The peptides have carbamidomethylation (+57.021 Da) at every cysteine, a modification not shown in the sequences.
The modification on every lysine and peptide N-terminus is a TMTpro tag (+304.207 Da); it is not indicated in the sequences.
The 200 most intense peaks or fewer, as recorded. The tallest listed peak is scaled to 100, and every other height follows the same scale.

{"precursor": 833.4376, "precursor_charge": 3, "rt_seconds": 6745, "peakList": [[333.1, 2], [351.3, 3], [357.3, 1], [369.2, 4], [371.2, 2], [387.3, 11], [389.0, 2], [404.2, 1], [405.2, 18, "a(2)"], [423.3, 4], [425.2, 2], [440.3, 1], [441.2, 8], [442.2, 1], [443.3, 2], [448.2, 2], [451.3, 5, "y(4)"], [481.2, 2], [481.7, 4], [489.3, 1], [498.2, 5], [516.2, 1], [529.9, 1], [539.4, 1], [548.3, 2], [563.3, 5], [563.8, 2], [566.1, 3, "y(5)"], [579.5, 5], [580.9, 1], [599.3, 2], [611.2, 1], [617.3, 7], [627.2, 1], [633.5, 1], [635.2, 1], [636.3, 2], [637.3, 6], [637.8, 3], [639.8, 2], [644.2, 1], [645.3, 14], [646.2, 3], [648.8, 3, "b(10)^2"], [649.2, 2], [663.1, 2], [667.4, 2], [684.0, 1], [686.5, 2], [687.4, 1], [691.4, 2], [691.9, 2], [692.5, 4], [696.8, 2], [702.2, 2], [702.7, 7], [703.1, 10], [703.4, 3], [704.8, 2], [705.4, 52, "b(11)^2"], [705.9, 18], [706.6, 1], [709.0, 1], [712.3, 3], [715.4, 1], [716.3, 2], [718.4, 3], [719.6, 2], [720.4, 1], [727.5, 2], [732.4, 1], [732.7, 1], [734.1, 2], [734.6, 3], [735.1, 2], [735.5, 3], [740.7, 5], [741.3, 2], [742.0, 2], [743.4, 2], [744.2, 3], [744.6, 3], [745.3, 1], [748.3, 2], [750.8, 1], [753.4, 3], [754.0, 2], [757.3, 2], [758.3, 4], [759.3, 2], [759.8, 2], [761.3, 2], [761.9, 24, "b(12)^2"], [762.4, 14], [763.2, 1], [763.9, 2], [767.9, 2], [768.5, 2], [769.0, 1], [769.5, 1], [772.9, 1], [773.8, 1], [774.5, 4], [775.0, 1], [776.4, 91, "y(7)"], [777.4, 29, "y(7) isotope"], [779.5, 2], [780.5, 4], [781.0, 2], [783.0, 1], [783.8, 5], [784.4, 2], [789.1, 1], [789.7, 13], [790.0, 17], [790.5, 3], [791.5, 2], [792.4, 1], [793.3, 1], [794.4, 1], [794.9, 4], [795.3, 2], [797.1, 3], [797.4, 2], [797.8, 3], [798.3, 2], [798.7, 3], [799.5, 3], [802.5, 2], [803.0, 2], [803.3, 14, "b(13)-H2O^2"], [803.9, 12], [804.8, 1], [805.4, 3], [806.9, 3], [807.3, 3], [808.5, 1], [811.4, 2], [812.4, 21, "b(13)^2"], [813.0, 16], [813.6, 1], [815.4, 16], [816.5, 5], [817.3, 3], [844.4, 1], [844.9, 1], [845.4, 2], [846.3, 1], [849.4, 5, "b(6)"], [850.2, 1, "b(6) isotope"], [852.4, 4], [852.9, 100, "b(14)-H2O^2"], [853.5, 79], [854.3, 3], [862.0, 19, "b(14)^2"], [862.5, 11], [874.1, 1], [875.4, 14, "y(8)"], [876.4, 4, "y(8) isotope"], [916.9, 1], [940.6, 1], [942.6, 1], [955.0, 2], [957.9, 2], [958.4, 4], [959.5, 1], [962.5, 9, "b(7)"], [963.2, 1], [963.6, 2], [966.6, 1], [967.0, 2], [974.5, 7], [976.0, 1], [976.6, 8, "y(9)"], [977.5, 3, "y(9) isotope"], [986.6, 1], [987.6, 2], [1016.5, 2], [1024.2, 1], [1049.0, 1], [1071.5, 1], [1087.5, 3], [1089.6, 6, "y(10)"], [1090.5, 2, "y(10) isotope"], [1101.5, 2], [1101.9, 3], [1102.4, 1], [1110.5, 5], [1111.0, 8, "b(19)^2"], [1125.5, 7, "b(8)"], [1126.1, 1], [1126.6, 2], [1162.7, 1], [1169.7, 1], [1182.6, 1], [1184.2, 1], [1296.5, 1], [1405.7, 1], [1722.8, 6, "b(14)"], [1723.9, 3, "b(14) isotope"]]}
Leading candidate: GADSDVLYGNLLTVPLDDGFL - 90%
Modified residues: only the fixed ones
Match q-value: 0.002
Source protein: UPF0182 protein KY5_5326 (KY5_5326, A0A291QFT9)
Species: Streptomyces formicae
Observed mass: 2497.291 Da
Order taken from the database: G1-V6, G9-N10, P15-L16, D18-G19, F20-L21

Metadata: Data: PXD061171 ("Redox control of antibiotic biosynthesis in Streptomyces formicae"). The origin of the sample is Streptomyces formicae. Conditions of this sample: material: whole-cell biomass; medium: SFM agar; time: 5 days growth. For digestion, trypsin was used. For these measurements the instrument was Orbitrap Eclipse and fragmentation was done by CID. Fragments were measured at unit resolution, so match them within 0.5 m/z.